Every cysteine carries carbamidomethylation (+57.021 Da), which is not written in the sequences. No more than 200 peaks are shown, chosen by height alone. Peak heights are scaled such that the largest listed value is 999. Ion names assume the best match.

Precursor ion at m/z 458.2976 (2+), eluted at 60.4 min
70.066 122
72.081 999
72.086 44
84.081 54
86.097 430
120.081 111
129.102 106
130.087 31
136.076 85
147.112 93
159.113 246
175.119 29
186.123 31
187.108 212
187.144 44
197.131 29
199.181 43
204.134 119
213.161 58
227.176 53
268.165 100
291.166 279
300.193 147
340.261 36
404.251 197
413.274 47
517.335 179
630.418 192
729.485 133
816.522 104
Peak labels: y1 +K (147.112) | y2 +G (204.134) | y3 +S (291.166) | y4 +L (404.251) | y5 +I (517.335) | y6 +L (630.418) | y7 +V (729.485) | y8 +S (816.522) | b2 +VS (187.108) | y1-H2O (129.102) | y1-NH3 (130.087) | y2-H2O (186.123) | b3-H2O (268.165) | a2 (159.113) | int(LI-CO) (199.181) | int(VL) (213.161) | int(LI) (227.176) | int(SVL) (300.193) | int(LIL) (340.261) | int(SVLI) (413.274) | V immonium (72.081) | K-NH3 immonium (84.081) | L/I immonium (86.097)
Putative peptide: VSVLILSGK 0.99
Chemical formula: C42H78N10O12
Calculated monoisotopic mass: 914.5801 Da
Matched intensity: 89%
Backbone bonds with an ion: 8 of 8
Precursor neutral mass: 914.581 Da
Order not fixed by the main ion series: none

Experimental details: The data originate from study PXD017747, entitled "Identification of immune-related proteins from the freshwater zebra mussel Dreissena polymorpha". This one is from Dreissena polymorpha. Proteolysis was carried out with trypsin. These spectra were measured on Q Exactive HF.